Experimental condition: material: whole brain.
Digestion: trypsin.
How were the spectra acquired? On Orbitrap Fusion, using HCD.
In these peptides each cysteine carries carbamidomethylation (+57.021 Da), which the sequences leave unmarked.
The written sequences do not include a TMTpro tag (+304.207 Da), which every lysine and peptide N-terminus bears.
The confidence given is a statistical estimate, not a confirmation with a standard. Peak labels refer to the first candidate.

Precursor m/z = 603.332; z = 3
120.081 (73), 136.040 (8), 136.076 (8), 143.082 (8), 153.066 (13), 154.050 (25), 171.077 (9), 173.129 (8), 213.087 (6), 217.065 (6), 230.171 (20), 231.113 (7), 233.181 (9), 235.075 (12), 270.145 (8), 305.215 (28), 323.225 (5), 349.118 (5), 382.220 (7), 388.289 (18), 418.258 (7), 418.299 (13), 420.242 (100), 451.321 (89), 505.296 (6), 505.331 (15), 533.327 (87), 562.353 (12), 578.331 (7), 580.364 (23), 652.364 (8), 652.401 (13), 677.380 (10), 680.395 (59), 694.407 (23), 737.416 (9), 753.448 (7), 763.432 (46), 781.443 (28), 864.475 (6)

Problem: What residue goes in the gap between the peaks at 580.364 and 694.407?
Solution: The gap equals 114.043 and corresponds to asparagine (N), which has a residue mass of 114.043.

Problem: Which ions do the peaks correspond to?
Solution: y1 +K 451.321; y2 +E 580.364; y3 +N 694.407; b1 +D 420.242; b2 +I 533.327; b3 +F 680.395; b4 +T 781.443; y2-18 562.353; y3-17 677.380; y5-64 864.475; b4-18 763.432; a2 505.331; a3 652.401; a4 753.448; SM[Oxidation]-18 internal 217.065; SM[Oxidation] internal 235.075; SM[Oxidation]N internal 349.118; imm(F) 120.081; intact tag 305.215

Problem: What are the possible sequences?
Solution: DIFTVSM[Oxidation]NEK, very strong

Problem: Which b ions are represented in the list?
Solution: b1, b2, b3 and b4.

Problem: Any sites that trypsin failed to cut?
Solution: Zero missed sites.

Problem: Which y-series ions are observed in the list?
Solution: y1, y2 and y3.